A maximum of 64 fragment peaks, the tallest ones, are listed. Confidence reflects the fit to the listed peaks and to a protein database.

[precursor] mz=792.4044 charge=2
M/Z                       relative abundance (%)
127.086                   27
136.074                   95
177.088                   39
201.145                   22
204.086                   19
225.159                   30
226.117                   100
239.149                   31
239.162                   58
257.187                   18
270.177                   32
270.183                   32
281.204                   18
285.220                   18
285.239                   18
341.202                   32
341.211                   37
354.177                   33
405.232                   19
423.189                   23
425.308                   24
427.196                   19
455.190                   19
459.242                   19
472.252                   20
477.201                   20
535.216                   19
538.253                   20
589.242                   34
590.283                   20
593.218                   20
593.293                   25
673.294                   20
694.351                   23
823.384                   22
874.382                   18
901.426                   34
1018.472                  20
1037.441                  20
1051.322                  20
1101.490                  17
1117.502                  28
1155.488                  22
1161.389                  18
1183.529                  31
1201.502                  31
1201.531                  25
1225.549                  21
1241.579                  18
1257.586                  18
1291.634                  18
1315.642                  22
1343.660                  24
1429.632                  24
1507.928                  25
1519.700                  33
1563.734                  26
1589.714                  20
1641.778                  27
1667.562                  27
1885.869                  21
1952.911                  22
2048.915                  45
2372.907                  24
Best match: VAVIGFFKDVESDSA
Conf.: 60%
Lower-ranked matches: none
Identified fragments: y2+ at 177.088; y6-H2O+ at 589.242; b3+ at 270.183; y11-H2O+ at 1183.529; y11+ at 1201.531

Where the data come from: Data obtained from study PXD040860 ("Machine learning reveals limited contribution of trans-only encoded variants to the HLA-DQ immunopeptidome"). In terms of species, the sample is from Homo sapiens. The sample: run type: fraction series; strain: IHW09061; material: HLA-homozygous B lymphoblastoid cells; medium: RPMI with 15% fetal bovine serum and sodium pyruvate; extract: HLA-DQ-bound peptides (SPVL3 antibody affinity eluate); fraction: RP-HPLC fraction 24. The peptides under study were measured in the absence of a protease digestion step. Note that the instrument was TripleTOF 5600.